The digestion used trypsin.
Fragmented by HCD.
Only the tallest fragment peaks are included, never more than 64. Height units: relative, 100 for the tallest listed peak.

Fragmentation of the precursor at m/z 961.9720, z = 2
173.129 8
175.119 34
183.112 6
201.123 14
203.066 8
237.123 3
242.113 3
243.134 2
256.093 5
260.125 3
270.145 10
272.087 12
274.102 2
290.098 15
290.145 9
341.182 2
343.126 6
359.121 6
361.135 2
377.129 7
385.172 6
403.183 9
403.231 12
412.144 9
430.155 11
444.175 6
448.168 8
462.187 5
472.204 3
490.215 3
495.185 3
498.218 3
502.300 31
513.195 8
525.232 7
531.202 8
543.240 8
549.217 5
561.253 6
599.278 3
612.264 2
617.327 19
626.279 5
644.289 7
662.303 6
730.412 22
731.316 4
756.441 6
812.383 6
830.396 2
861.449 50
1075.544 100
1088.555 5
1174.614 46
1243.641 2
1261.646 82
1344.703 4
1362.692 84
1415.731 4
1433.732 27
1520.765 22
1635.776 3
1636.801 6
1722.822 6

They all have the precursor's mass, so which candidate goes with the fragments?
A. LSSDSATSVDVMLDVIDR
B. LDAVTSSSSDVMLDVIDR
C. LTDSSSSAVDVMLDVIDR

A
In terms of matched b and y ions, the counts are 20 for A, 9 for B and 9 for C.

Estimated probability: 0.99
Fragment assignments:
a2 173.129
y1 175.119
b2-H2O 183.112
b2 201.123
internal SD 203.066
internal SAT-H2O 242.113
internal DSA-H2O 256.093
internal SAT 260.125
b3-H2O 270.145
internal SSD-H2O 272.087
internal DSA 274.102
internal SSD 290.098
y2 290.145
internal SDSA 361.135
internal SSDS 377.129
b4-H2O 385.172
b4 403.183
y3 403.231
b5-H2O 472.204
b5 490.215
y4 502.300
b6-H2O 543.240
b6 561.253
y5 617.327
b7-H2O 644.289
b7 662.303
y6 730.412
b8-H2O 731.316
b9-H2O 830.396
y7 861.449
y9 1075.544
y10 1174.614
y11-H2O 1243.641
y11 1261.646
y12 1362.692
y13-H2O 1415.731
y13 1433.732
y14 1520.765
y15 1635.776
y16 1722.822